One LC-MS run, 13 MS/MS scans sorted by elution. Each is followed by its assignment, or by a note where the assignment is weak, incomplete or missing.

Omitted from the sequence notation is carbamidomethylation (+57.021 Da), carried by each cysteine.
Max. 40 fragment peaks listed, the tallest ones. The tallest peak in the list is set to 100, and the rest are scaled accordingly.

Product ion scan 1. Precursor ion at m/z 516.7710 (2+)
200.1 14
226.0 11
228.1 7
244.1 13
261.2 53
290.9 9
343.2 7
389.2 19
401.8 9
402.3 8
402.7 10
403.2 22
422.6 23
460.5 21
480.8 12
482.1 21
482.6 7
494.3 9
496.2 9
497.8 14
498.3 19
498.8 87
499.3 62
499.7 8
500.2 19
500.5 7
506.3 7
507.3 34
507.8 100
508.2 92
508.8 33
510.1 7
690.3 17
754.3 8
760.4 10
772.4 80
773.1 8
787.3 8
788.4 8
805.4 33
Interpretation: NLDKSVDNK (prob. 90%)
Assigned peaks: {"y2": 261.2, "y6": 690.3, "y7": 805.4, "y7++": 403.2, "b2": 228.1, "b3": 343.2, "b7": 772.4, "y2-NH3": 244.1, "y7-H2O": 787.3, "b7-H2O": 754.3, "a2": 200.1, "parent-H2O++": 507.8}

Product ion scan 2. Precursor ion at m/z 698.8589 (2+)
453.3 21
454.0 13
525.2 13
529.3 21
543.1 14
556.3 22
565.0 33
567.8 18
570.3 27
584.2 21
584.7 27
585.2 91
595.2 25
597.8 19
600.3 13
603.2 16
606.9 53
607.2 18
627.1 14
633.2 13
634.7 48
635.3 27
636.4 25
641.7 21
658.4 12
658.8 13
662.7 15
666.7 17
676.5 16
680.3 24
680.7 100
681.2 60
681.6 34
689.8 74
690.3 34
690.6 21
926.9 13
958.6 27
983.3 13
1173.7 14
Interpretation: AITKDTRGDYEK (prob. 90%)
Assigned peaks: {"y8": 983.3, "y9++": 556.3, "y10++": 606.9, "b5": 529.3, "b9": 958.6, "parent-H2O++": 689.8}

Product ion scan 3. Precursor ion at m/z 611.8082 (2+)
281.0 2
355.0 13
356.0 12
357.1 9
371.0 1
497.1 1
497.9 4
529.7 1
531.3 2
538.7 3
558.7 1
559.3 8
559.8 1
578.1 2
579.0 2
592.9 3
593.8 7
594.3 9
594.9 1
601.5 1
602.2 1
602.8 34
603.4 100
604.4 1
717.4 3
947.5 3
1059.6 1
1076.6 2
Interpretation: QFTEGERVEK (prob. 90%)
Assigned peaks: {"y4": 531.3, "y6": 717.4, "parent-H2O++": 602.8}

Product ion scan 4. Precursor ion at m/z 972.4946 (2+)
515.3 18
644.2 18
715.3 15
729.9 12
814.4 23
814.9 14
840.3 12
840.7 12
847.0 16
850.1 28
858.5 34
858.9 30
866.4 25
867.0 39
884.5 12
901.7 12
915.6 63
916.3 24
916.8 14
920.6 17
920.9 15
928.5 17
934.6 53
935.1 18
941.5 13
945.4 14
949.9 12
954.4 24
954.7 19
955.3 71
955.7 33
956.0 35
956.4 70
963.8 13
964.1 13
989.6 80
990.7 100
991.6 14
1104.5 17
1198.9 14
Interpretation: IVVSSCGHDGPFGATGVKR (prob. 90%)
Assigned peaks: {"y10": 989.6, "y11": 1104.5, "y14++": 729.9, "y17++": 866.4, "b8": 840.3, "b9": 955.3, "parent-H2O++": 963.8}

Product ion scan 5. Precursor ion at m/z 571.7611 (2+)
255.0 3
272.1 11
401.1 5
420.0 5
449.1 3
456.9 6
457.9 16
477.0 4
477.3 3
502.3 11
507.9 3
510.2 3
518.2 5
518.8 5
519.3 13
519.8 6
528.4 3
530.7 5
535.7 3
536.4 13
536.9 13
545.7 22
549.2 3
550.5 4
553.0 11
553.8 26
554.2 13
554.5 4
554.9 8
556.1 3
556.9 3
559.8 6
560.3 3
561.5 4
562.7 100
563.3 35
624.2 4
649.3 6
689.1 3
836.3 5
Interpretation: QSDYFTEPR (prob. 99%)
Assigned peaks: {"y2": 272.1, "y3": 401.1, "y4": 502.3, "y5": 649.3, "y8++": 507.9, "y2-NH3": 255.0, "b5-NH3": 624.2, "parent-H2O++": 562.7}

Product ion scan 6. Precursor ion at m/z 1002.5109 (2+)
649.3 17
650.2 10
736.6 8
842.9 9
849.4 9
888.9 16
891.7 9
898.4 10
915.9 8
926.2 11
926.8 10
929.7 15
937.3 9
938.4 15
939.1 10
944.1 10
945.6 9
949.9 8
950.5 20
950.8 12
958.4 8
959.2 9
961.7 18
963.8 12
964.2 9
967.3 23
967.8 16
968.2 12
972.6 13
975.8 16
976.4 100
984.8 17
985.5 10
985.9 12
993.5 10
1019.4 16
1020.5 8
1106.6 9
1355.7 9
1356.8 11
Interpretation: RLTYDEIQSKTYMEVK (prob. 90%)
Assigned peaks: {"y7": 898.4, "y8": 985.5, "y11": 1355.7, "b5": 649.3, "b8": 1019.4, "b9": 1106.6, "parent-H2O++": 993.5, "b8 13C": 1020.5}

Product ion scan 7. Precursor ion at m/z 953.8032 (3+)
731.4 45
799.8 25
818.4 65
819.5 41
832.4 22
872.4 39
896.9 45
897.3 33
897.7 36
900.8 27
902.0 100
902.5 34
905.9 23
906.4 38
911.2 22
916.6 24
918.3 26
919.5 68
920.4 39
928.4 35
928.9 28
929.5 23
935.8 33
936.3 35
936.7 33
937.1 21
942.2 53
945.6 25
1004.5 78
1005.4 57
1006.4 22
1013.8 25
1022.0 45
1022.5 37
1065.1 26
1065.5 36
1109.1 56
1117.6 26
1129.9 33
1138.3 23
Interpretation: ASSVKIPVVSQDESGNGSLGESPSSSPEK (prob. 60%) or anything else (prob. 40%)
Assigned peaks: {"y7": 731.4, "y8": 818.4, "y10": 1004.5, "y11": 1117.6, "b19++": 928.4, "b22++": 1065.1, "y26+++ or b18++": 872.4, "y8 13C": 819.5, "y10 13C": 1005.4}

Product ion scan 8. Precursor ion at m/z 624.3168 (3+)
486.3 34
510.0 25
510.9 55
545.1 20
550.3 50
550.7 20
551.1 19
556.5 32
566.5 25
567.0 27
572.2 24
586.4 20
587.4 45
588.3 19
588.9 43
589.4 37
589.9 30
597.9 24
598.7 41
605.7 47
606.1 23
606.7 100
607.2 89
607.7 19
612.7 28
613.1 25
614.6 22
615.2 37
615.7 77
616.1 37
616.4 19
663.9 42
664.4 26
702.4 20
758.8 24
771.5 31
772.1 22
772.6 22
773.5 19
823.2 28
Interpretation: SAEEQNLQQQQLDALR (prob. 90%)
Assigned peaks: {"y5": 587.4, "y8++": 486.3, "y9++": 550.3, "y10++": 606.7, "y11++": 663.9, "y5 13C": 588.3}

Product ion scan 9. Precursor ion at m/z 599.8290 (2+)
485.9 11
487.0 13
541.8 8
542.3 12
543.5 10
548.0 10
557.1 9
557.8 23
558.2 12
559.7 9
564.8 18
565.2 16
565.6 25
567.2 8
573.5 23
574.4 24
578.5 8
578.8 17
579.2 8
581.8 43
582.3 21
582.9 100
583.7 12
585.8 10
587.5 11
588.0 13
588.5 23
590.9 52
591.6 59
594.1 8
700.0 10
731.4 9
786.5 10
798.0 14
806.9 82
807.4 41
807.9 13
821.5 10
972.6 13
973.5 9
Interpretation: ILEIYYQTR (prob. 90%)
Assigned peaks: {"y4": 567.2, "y7": 972.6, "y7++": 487.0, "parent-H2O++": 590.9, "y7 13C": 973.5}

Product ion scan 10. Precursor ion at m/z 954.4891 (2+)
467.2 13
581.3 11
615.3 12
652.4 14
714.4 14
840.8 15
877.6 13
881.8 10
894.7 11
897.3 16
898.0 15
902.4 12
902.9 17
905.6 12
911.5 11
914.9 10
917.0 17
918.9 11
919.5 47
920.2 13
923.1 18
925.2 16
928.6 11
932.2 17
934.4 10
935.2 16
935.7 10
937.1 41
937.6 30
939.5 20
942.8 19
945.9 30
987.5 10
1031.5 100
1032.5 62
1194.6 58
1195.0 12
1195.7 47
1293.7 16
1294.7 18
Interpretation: LMEQLVYPNPAAYRDK (prob. 99%)
Assigned peaks: {"y4": 581.3, "y5": 652.4, "y8": 934.4, "y9": 1031.5, "y10": 1194.6, "y11": 1293.7, "b5": 615.3, "b6": 714.4, "b7": 877.6, "y9 13C": 1032.5}

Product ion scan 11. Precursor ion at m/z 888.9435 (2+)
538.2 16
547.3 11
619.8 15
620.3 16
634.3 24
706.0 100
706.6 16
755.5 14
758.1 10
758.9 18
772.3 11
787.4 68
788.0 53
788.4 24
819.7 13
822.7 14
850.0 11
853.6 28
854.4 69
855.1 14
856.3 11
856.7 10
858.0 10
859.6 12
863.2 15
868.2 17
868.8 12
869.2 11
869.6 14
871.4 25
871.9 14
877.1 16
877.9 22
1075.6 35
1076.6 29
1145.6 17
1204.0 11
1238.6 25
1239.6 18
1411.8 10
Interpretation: LTEASAAEAEVASSVWR (prob. 60%) or anything else (prob. 40%)
Assigned peaks: {"y4": 547.3, "y5": 634.3, "y7-NH3": 787.4, "b8-H2O": 755.5}

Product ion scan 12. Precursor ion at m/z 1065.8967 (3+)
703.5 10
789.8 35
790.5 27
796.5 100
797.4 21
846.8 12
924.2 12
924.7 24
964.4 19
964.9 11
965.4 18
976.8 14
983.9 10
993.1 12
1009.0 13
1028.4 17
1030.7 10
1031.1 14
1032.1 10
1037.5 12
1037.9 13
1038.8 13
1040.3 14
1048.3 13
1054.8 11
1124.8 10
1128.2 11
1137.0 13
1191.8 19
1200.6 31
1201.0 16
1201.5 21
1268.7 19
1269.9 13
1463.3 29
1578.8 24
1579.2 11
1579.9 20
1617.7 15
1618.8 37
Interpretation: SMTLGKDGLGSSVGDVLPNVGSSLQPGGSLLPR (prob. 90%)
Assigned peaks: {"y8": 796.5, "y9": 924.7, "y10": 1037.5, "y11": 1124.8, "y13": 1268.7, "y16": 1578.8, "y16++": 789.8, "y17++": 846.8, "b15++": 703.5, "b17": 1617.7, "b20++": 964.4, "b21++": 993.1, "b24++": 1137.0, "b25++": 1200.6, "b25-H2O++": 1191.8, "y8 13C": 797.4, "y13 13C": 1269.9}

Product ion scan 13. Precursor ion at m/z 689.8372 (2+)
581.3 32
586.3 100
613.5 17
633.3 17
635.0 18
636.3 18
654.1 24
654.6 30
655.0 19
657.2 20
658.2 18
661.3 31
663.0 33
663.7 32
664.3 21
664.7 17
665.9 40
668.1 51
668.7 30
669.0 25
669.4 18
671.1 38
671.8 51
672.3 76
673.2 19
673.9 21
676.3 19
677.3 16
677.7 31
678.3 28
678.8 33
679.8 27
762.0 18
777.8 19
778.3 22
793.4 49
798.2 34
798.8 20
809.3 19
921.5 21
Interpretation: [-17.0265]-QDPYVVLEYGGR (prob. 45%) or LGTDAKECSVNGK (prob. 20%) or anything else (prob. 35%)
Assigned peaks (best match): {"y5": 581.3, "y7": 793.4, "b5": 586.3, "b7": 798.2}

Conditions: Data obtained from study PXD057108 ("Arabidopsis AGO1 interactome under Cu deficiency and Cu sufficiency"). The sample was taken from Arabidopsis thaliana. Recorded for this sample: strain: Col-0; material: seedlings; time: 12 days growth; extract: Strep-Tactin affinity purification of TST-AGO1 complexes. enzyme=trypsin. MS instrument: Orbitrap Fusion | fragmentation: CID. Fragment tolerance: 0.5 m/z.